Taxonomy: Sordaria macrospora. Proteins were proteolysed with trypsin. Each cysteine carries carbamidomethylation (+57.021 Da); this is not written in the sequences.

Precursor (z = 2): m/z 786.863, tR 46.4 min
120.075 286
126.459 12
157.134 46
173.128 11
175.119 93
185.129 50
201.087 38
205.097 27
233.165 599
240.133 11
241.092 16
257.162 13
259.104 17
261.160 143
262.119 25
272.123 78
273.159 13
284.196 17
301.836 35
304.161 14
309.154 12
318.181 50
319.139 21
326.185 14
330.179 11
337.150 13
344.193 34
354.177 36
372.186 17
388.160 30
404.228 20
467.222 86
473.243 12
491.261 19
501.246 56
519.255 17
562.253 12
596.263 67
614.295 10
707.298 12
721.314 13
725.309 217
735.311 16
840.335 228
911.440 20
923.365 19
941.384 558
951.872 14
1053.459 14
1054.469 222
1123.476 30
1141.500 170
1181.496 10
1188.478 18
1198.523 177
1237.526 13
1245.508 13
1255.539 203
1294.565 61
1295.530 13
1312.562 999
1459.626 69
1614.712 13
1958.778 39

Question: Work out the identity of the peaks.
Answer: 175.119 -> y1, 304.161 -> y2, 467.222 -> y3, 596.263 -> y4, 725.309 -> y5, 840.335 -> y6, 941.384 -> y7, 1054.469 -> y8, 1141.500 -> y9, 1198.523 -> y10, 1255.539 -> y11, 1312.562 -> y12, 1459.626 -> y13, 261.160 -> b2, 318.181 -> b3, 519.255 -> b6, 707.298 -> y5-H2O, 923.365 -> y7-H2O, 562.253 -> y9-H2O 2+, 1181.496 -> y10-NH3, 1237.526 -> y11-H2O, 1295.530 -> y12-NH3, 721.314 -> y13-H2O 2+, 501.246 -> b6-H2O, 233.165 -> a2, 491.261 -> a6, 205.097 -> int FG, 259.104 -> int GGGS, 262.119 -> int FGG, 319.139 -> int FGGG

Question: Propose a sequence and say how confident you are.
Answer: LFGGGSLTDEEYER
Estimated confidence: 0.99
Could also be: -

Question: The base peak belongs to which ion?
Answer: Identity of m/z 1312.562: y12 - the last 12 residues (GGGSLTDEEYER), charge 1+.

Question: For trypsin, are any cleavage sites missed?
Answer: No missed sites.